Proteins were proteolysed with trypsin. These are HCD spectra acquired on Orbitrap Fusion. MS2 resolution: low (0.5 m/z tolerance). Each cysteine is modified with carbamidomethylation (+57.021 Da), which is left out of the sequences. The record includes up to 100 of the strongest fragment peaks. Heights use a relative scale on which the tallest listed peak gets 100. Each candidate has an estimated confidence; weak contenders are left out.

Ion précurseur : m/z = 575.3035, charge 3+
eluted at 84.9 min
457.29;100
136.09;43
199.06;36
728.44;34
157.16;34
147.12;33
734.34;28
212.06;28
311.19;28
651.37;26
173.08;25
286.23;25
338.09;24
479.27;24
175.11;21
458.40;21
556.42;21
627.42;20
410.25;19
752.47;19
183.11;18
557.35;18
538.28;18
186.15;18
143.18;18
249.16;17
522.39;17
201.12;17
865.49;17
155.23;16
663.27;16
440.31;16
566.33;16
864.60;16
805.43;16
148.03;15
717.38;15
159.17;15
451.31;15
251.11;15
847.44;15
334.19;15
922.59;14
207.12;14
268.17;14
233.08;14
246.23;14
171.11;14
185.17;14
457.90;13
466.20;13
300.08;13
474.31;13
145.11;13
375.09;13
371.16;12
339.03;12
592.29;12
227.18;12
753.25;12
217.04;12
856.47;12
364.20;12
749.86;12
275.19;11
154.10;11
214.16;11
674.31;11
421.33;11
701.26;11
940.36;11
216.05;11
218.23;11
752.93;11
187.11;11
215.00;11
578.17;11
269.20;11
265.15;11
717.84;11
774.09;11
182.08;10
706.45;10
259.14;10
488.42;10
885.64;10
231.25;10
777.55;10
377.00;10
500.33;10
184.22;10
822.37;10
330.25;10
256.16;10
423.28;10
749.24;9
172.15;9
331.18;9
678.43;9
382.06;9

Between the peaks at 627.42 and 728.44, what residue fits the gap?
The match is threonine (T): gap 101.02, residue mass 101.05.

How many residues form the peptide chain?
16 residues.

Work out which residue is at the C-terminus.
Lysine, written K.

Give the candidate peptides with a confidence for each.
AEHLAETLMTAVPNVK [99%]

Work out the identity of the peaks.
147.12 y(1), 246.23 y(2), 457.29 y(4), 556.42 y(5), 627.42 y(6), 728.44 y(7), 201.12 b(2), 338.09 b(3), 451.31 b(4), 522.39 b(5), 651.37 b(6), 752.47 b(7), 865.49 b(8), 440.31 y(4)-NH3, 183.11 b(2)-H2O, 734.34 b(7)-H2O, 173.08 a(2)

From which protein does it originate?
Uncharacterized protein (AB1Y20_016116, A0AB34JZQ1), residues 153 to 168.